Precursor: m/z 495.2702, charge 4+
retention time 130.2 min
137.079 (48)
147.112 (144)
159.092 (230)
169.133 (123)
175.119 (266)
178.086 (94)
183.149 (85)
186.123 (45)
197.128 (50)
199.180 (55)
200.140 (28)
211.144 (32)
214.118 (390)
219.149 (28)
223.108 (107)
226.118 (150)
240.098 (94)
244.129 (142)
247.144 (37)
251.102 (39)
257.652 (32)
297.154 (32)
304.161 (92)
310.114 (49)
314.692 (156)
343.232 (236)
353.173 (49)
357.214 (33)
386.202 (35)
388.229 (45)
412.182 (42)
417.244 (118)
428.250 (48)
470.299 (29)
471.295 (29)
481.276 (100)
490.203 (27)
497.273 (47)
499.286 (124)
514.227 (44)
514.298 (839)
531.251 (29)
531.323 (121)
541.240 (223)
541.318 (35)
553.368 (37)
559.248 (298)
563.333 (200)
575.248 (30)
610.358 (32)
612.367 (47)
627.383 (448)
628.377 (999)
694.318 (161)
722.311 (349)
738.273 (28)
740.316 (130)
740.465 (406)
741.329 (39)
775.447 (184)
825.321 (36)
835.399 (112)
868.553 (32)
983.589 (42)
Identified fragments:
* 175.119 = y1 +R
* 304.161 = y2 +E
* 417.244 = y3 +I
* 514.298 = y4 +P
* 257.652 = y4++
* 627.383 = y5 +L
* 740.465 = y6 +L
* 868.553 = y7 +K
* 983.589 = y8 +D
* 563.333 = y10++ +AA
* 740.316 = b6
* 497.273 = y4-NH3
* 610.358 = y5-NH3
* 412.182 = b4-H2O
* 559.248 = b5-H2O
* 722.311 = b6-H2O
* 835.399 = b7-H2O
* 183.149 = int LP-CO
* 211.144 = int LP
* 244.129 = int DK
* 357.214 = int DKL
* 386.202 = int AADK
* 428.250 = int ADKL
* 470.299 = int DKLL
Best hit: EGDKFYIAADKLLPIER
Certainty: 99%
Calculated monoisotopic mass: 1977.0571 Da; Error: -2.7 ppm; Bond coverage: 10 of 16; Protein: H/ACA ribonucleoprotein complex subunit GAR1 (GAR1, P28007); Location: 105-121; Measured neutral mass: 1977.052 Da; Residues whose order the peaks leave open: E1-Y6

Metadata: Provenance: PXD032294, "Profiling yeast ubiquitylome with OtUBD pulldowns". Sample from Saccharomyces cerevisiae. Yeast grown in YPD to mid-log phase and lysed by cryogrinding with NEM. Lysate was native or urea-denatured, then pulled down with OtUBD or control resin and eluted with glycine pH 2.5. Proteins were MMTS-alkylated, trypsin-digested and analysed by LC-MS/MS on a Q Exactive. Digestion: trypsin. MS used: Q Exactive.